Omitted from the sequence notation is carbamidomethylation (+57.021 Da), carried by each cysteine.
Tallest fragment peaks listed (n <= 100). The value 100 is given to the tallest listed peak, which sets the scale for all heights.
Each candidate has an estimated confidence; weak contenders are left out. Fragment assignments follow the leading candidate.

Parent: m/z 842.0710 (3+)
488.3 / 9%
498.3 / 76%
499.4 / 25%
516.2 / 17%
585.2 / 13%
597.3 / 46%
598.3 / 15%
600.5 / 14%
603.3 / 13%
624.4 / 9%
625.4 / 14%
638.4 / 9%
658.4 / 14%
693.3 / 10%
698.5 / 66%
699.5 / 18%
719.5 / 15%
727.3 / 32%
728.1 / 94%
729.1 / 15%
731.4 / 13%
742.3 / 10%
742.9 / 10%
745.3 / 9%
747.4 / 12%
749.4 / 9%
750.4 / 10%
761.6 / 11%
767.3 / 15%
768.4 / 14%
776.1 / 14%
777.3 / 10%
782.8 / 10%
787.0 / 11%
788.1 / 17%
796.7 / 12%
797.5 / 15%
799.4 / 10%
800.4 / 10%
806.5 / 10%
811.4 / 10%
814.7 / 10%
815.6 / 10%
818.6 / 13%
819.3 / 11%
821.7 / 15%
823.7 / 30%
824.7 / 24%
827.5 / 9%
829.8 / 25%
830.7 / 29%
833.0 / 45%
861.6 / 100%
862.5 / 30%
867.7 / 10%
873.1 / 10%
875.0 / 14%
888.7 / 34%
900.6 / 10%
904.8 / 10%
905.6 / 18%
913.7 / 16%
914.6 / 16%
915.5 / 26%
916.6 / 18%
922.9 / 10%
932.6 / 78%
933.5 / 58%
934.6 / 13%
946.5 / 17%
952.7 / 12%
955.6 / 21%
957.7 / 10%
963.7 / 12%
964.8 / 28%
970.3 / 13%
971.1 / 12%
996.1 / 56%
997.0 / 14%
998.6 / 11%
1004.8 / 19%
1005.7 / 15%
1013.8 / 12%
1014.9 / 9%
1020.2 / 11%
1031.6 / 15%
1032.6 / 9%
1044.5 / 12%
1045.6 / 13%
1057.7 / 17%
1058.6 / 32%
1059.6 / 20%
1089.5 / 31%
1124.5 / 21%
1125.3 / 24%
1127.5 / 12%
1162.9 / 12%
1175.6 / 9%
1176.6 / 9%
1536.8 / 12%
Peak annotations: 498.3 is y4; 597.3 is y5 +V; 698.5 is y6 +T; 861.6 is y7 +Y; 932.6 is y8 +A; 1031.6 is y9 +V; 811.4 is y13^2+; 888.7 is y15^2+ +PG; 952.7 is y16^2+ +K; 996.1 is y17^2+ +S; 1124.5 is y19^2+ +AW; 749.4 is b6; 1089.5 is b9 +PGW; 747.4 is b12^2+ +DEC; 1175.6 is b20^2+; 915.5 is y8-NH3; 516.2 is b4-H2O; 731.4 is b6-H2O; 499.4 is y4 M+1; 598.3 is y5 M+1; 699.5 is y6 M+1; 862.5 is y7 M+1; 916.6 is y8-NH3 M+1; 933.5 is y8 M+1; 1032.6 is y9 M+1
Possible identities:
1. EM(ox)AWSKPGWDECVAYTVPLIR (prob. 99%)
Elemental formula: C114H170N28O33S2 | Precursor error: -0.6 ppm | Intensity explained: 41% | Bonds covered: 13 of 20 | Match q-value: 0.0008

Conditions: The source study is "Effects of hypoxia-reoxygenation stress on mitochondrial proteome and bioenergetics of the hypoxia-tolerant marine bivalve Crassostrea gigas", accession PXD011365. Species: Magallana gigas. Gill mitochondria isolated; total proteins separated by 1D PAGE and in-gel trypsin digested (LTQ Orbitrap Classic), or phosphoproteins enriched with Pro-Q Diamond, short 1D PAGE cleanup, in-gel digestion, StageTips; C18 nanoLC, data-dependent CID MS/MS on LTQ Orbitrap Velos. Experimental condition: material: gill mitochondria; extract: phosphoprotein-enriched mitochondrial proteins. Proteolytic enzyme: trypsin. Fragments were measured at unit resolution, so match them within 0.5 m/z.